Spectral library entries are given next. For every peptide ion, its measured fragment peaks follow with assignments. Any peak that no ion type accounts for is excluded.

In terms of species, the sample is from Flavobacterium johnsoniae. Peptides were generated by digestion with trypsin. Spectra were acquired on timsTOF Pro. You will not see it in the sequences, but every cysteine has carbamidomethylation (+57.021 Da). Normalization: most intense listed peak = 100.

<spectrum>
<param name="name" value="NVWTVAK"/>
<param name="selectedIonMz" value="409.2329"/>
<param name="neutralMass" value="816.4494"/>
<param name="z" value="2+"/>
<mz>218.150 260.141 270.122 288.134 317.216 369.193 387.205 400.227 418.266 458.242 586.335 587.319 604.346 703.416</mz>
<y>11 4 20 14 21 25 11 6 61 8 8 17 100 13</y>
<ann>"y2" "internal WT-CO" "internal WT-H2O" "internal WT" "y3" "internal VWT-H2O" "internal VWT" "prec-H2O++" "y4" "internal WTVA" "y5-H2O" "y5-NH3" "y5" "y6"</ann>
</spectrum>
ID confidence: near certain, 99%

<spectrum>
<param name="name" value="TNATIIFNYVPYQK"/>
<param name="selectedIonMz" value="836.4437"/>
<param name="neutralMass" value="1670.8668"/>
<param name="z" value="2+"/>
<mz>370.171 388.184 483.263 501.265 535.287 596.331 597.322 614.353 634.348 761.416 797.428 911.462 1038.516 1058.538 1137.594 1171.610 1284.705</mz>
<y>18 7 26 21 100 7 13 8 20 8 11 26 7 31 8 23 10</y>
<ann>"b4-H2O" "b4" "b5-H2O" "b5" "y4" "b6-H2O" "b6-NH3" "b6" "y5" "b7" "y6" "y7" "b9" "y8" "b10" "y9" "y10"</ann>
</spectrum>
ID confidence: near certain, 99%

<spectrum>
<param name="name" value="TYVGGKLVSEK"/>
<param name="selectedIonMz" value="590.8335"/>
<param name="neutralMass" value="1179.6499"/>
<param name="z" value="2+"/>
<mz>237.123 363.194 575.337 719.423 817.477 898.530 916.542 1079.596</mz>
<y>31 20 20 32 30 17 100 9</y>
<ann>"a2" "y3" "y5" "b7" "y8" "y9-H2O" "y9" "y10"</ann>
</spectrum>
ID confidence: near certain, 99%

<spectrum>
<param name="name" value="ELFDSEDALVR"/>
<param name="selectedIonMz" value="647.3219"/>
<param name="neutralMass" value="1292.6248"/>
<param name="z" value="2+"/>
<mz>215.142 332.107 458.306 487.228 573.338 574.254 702.371 771.397 789.411 818.322 886.436 904.430 1051.501 1164.588</mz>
<y>37 5 17 5 19 6 17 4 65 7 5 61 100 6</y>
<ann>"a2" "internal DSE" "y4" "b4-H2O" "y5" "b5-H2O" "y6" "y7-H2O" "y7" "b7-H2O" "y8-H2O" "y8" "y9" "y10"</ann>
</spectrum>
ID confidence: near certain, 99%